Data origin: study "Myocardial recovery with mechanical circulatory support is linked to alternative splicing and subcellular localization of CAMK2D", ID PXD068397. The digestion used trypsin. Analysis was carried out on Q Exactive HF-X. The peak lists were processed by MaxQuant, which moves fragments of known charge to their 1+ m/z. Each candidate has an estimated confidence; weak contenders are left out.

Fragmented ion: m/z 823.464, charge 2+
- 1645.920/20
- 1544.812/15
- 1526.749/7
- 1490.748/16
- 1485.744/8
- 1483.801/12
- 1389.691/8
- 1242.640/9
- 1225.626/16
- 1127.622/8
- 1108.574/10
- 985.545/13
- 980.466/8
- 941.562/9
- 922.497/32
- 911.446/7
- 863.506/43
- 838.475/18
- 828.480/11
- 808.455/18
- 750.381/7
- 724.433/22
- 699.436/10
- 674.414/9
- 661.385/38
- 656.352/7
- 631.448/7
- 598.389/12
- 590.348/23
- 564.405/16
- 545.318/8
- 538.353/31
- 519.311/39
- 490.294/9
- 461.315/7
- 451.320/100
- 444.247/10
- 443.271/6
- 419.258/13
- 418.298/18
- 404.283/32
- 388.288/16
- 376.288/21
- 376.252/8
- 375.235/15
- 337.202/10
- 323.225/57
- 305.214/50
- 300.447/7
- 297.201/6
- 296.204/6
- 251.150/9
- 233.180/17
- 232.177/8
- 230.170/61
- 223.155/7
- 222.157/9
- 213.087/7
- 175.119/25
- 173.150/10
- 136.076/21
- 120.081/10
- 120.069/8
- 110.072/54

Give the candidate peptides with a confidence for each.
[+304.2071]-VDAAFNWSK[+304.2071]
Confidence: 99%

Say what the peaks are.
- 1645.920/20 parent
- 1544.812/15 ?
- 1526.749/7 ?
- 1490.748/16 ?
- 1485.744/8 ?
- 1483.801/12 ?
- 1389.691/8 ?
- 1242.640/9 y8
- 1225.626/16 y8-NH3
- 1127.622/8 y7
- 1108.574/10 b7
- 985.545/13 y5
- 980.466/8 ?
- 941.562/9 ?
- 922.497/32 b6
- 911.446/7 ?
- 863.506/43 ?
- 838.475/18 y4
- 828.480/11 ?
- 808.455/18 b5
- 750.381/7 ?
- 724.433/22 y3
- 699.436/10 ?
- 674.414/9 ?
- 661.385/38 b4
- 656.352/7 ?
- 631.448/7 ?
- 598.389/12 ?
- 590.348/23 b3
- 564.405/16 ?
- 545.318/8 ?
- 538.353/31 y2
- 519.311/39 b2
- 490.294/9 ?
- 461.315/7 ?
- 451.320/100 y1
- 444.247/10 ?
- 443.271/6 ?
- 419.258/13 ?
- 418.298/18 ?
- 404.283/32 b1
- 388.288/16 ?
- 376.288/21 a1
- 376.252/8 ?
- 375.235/15 ?
- 337.202/10 ?
- 323.225/57 ?
- 305.214/50 intact tag
- 300.447/7 ?
- 297.201/6 ?
- 296.204/6 ?
- 251.150/9 ?
- 233.180/17 ?
- 232.177/8 ?
- 230.170/61 ?
- 223.155/7 ?
- 222.157/9 ?
- 213.087/7 ?
- 175.119/25 ?
- 173.150/10 ?
- 136.076/21 ?
- 120.081/10 immonium F
- 120.069/8 ?
- 110.072/54 ?

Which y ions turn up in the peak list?
y1, y2, y3, y4, y5, y7 and y8.

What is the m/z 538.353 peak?
Ion: y2. m/z: 538.353. Corresponds to the last 2 residues (SK), charge 1+.